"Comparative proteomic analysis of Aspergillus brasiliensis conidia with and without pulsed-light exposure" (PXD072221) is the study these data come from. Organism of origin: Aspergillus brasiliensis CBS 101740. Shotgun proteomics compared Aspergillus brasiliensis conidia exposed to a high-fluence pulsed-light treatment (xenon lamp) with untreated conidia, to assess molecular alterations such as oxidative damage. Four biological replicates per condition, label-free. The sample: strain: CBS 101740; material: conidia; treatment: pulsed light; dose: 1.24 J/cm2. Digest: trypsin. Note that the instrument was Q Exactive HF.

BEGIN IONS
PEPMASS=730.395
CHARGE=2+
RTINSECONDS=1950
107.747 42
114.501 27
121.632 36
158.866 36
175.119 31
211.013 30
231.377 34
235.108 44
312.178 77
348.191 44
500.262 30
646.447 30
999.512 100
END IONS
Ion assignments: 175.119 y1 +R, 312.178 y2 +H, 999.512 y9, 500.262 y9²⁺, 235.108 b2 +YA, 348.191 b3 +I
Ranking:
1. YAILPHAGPLDHR, probability 90%
Calculated monoisotopic mass: 1458.7732 Da
Matched intensity: 58%
Cleavages seen: 5 of 12
Protein: Alpha-mannosidase (ASPBRDRAFT_115517, A0A1L9UVH3)
Residues: 947-959
Species: Aspergillus brasiliensis
Measured neutral mass: 1458.775 Da
Residues whose order the peaks leave open: Y1-A2, P5-D11